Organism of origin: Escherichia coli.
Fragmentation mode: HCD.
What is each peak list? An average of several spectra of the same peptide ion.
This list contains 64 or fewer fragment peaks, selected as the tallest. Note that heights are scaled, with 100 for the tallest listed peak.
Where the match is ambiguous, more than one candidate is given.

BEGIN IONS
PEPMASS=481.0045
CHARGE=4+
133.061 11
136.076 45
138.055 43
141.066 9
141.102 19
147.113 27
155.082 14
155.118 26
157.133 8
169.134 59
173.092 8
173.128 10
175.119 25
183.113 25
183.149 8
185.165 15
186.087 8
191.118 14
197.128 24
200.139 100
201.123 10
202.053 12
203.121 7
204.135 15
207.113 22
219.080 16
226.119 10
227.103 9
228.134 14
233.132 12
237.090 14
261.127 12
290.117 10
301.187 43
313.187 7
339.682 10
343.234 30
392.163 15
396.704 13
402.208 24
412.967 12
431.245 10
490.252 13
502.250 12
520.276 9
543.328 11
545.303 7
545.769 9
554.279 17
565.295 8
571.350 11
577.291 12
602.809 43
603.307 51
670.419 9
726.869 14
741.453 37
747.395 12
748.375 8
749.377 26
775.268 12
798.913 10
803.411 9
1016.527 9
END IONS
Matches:
  NIPVGSTVHNVEMKPGKGG - secure, 99%
PTMs: none
Elemental formula: C82H137N25O26S
Calculated monoisotopic mass: 1919.9887 Da
Share of listed intensity explained: 21%
Bond coverage: 9 of 18
Protein match: Large ribosomal subunit protein uL2 (rplB, P60422)
Position in protein: 134-152
Taxon: Escherichia coli
Labelled peaks: a2 = 200.139, y15++ = 749.377, y8++ = 402.208, b16+++ = 554.279, b2 = 228.134, y11++ = 577.291, y2 = 133.061, y6 = 543.328, y16++ = 798.913, y10 = 1016.527, y8 = 803.411, y17+++ = 565.295